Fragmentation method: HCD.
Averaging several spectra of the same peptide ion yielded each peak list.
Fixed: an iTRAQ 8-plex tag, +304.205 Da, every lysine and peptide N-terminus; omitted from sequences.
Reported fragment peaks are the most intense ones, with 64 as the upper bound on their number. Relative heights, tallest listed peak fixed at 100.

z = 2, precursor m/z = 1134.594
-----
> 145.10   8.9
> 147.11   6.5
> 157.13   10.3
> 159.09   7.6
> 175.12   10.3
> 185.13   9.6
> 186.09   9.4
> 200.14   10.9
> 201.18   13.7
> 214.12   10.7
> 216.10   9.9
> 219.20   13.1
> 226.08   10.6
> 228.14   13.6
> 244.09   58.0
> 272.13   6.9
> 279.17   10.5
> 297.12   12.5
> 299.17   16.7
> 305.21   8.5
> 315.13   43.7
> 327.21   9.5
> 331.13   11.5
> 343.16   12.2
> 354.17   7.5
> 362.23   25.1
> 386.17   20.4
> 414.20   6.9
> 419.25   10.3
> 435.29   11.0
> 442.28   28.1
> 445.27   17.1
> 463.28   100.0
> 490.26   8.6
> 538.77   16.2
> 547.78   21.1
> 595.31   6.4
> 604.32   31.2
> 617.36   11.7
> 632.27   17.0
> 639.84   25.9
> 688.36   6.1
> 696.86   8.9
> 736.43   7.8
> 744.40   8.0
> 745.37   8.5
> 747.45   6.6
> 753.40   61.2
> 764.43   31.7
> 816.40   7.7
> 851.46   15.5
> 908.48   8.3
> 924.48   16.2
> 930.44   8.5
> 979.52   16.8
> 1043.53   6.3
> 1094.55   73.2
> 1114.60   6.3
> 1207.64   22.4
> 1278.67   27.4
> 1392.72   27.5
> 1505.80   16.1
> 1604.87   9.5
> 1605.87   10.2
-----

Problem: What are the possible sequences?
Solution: GTPGFSGADLANLVNEAALF
Certainty: 0.99

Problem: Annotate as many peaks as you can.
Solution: {"y2": 279.17, "b1": 362.23, "b2": 463.28, "b4": 617.36, "b5": 764.43, "b6": 851.46, "b7": 908.48, "b8": 979.52, "b9": 1094.55, "b10": 1207.64, "b11": 1278.67, "b12": 1392.72, "b13": 1505.80, "b14": 1604.87, "b2-H2O": 445.27, "a2": 435.29, "a5": 736.43, "internal SGA": 216.10, "internal GAD": 244.09, "internal EAA": 272.13, "internal NEA-H2O": 297.12, "internal LAN": 299.17, "internal NEA": 315.13, "internal NLV": 327.21, "internal SGAD": 331.13, "internal VNE": 343.16, "internal NEAA": 386.17, "internal DLAN": 414.20, "intact tag": 305.21, "b14 isotope": 1605.87}

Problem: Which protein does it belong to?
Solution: ATP-dependent zinc metalloprotease FtsH (ftsH, P0AAI3), residues 352 to 371.

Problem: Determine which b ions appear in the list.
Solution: b1, b2, b4, b5, b6, b7, b8, b9, b10, b11, b12, b13 and b14.

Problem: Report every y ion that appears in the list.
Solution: y2.

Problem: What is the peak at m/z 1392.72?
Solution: That peak, m/z 1392.72, is b12: the first 12 residues (GTPGFSGADLAN), charge 1+.